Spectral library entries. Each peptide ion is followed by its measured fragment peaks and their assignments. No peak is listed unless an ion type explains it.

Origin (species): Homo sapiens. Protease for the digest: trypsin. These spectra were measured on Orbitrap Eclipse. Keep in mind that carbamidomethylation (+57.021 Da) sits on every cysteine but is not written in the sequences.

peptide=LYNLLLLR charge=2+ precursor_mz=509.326
86.096 23 imm. L/I
136.075 57 imm. Y
175.119 12 y1
249.159 51 a2
277.154 16 b2
391.198 13 b3
401.286 14 y3
514.371 32 y4
627.456 24 y5
724.468 8 y6-NH3
741.498 100 y6
904.562 29 y7
Est. probability: 99%